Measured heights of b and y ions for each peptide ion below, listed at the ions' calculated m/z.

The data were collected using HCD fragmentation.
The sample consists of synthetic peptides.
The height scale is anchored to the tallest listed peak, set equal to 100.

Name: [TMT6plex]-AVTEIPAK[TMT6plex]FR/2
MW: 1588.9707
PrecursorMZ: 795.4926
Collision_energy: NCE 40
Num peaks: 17
175.119 46 y_1
301.207 100 b_1
322.187 7 y_2
400.276 46 b_2
424.271 4 y_5²⁺
501.323 27 b_3
630.366 88 b_4
634.903 5 b_8²⁺
679.445 4 y_3
708.437 9 b_9²⁺
743.450 33 b_5
847.535 60 y_5
911.540 6 b_7
960.619 36 y_6
1089.662 13 y_7
1190.709 43 y_8
1289.778 30 y_9

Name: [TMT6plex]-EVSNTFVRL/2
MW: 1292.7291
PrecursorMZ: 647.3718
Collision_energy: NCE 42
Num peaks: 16
132.102 3 y_1
288.203 17 y_2
359.213 89 b_1
387.271 7 y_3
458.281 48 b_2
534.340 17 y_4
545.313 36 b_3
581.825 15 b_8²⁺
635.388 7 y_5
659.356 76 b_4
749.430 6 y_6
760.404 100 b_5
836.462 19 y_7
907.472 39 b_6
935.531 28 y_8
1006.541 15 b_7

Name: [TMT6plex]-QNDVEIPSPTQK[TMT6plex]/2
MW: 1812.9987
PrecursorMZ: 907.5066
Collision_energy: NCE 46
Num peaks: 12
358.229 22 b_1
376.276 17 y_1
472.272 12 b_2
504.334 9 y_2
587.299 100 b_3
605.382 4 y_3
686.367 21 b_4
702.435 16 y_4
789.467 4 y_5
815.410 32 b_5
886.520 6 y_6
928.494 3 b_6

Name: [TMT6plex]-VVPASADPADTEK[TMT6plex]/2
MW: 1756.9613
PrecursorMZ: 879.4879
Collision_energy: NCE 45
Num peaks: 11
329.239 100 b_1
376.276 25 y_1
428.307 29 b_2
505.318 6 y_2
596.397 3 b_4
606.366 17 y_3
683.429 2 b_5
721.393 5 y_4
792.430 3 y_5
869.493 3 b_7
889.483 16 y_6

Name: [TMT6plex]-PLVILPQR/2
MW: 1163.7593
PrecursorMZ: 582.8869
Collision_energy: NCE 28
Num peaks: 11
175.119 100 y_1
400.230 32 y_3
440.307 41 b_2
513.314 22 y_4
539.375 62 b_3
626.398 49 y_5
652.460 55 b_4
725.467 27 y_6
765.544 82 b_5
838.551 14 y_7
990.655 22 b_7

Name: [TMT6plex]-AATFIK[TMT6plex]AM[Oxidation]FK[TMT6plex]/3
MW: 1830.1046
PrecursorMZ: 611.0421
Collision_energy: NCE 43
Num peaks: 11
301.207 100 b_1
372.244 73 b_2
376.276 61 y_1
473.292 72 b_3
523.344 46 y_2
545.855 42 b_6²⁺
581.373 23 b_7²⁺
606.383 54 y_6²⁺
620.361 63 b_4
733.445 37 b_5
741.417 3 y_4

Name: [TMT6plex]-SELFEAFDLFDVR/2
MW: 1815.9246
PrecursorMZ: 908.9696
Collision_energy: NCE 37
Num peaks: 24
175.119 19 y_1
274.187 100 y_2
317.202 8 b_1
389.214 2 y_3
446.245 24 b_2
536.283 2 y_4
559.329 17 b_3
649.367 26 y_5
706.397 14 b_4
764.394 2 y_6
835.440 23 b_5
906.477 16 b_6
911.462 2 y_7
982.499 8 y_8
1053.545 5 b_7
1111.542 4 y_9
1168.572 26 b_8
1258.610 6 y_10
1281.656 4 b_9
1371.694 4 y_11
1428.725 1 b_10
1500.737 2 y_12
1543.752 11 b_11
1642.820 1 b_12